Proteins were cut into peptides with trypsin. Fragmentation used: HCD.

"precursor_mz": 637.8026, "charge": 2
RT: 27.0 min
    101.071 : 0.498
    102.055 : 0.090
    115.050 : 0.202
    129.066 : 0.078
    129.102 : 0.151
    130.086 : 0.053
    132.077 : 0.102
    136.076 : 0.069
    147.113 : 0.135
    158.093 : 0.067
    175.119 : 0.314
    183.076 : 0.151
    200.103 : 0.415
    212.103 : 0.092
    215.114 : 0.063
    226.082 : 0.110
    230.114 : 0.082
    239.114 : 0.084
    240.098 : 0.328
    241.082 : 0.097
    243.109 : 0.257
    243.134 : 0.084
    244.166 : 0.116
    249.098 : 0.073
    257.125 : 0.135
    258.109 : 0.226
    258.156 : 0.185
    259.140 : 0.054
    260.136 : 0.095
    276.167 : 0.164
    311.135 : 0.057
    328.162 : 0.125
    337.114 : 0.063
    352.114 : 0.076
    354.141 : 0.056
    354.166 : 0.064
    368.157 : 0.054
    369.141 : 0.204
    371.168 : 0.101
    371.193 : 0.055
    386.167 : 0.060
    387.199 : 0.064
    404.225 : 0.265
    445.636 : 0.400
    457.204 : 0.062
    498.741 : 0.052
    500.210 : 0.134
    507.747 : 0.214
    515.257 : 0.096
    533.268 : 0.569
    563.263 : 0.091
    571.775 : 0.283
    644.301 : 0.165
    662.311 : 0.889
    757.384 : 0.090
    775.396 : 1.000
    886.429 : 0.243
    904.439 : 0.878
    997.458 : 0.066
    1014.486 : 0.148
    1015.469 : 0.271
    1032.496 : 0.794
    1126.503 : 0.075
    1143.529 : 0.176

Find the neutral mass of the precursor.
The calculation (m/z − 1.00728) × 2 returns 1273.591 Da.

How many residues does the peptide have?
10 residues.

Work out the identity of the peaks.
175.119 y1; 276.167 y2; 404.225 y3; 533.268 y4; 662.311 y5; 775.396 y6; 904.439 y7; 1032.496 y8; 115.050 b1; 243.109 b2; 371.168 b3; 500.210 b4; 158.093 y1-17; 258.156 y2-18; 259.140 y2-17; 387.199 y3-17; 515.257 y4-18; 644.301 y5-18; 757.384 y6-18; 886.429 y7-18; 1014.486 y8-18; 1015.469 y8-17; 507.747 y8-18(2+); 1143.529 y9-17; 571.775 y9-18(2+); 226.082 b2-17; 354.141 b3-17; 215.114 a2; 212.103 int(QT-18); 230.114 int(QT); 240.098 int(QE-18); 243.134 int(EL); 257.125 int(QQ); 258.109 int(QE); 368.157 int(QQE-18); 371.193 int(QEL); 386.167 int(QQE); 101.071 immonium Q; 102.055 immonium E

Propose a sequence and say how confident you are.
(carb)-AQQELEEQTR - confident

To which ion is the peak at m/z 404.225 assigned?
The peak at m/z 404.225 is assigned to y3, which represents the last 3 residues (QTR), charge 1+.

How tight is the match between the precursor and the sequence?
The m/z should be 637.8022 in theory, so the error is +0.6 ppm.

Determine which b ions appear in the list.
b1, b2, b3 and b4.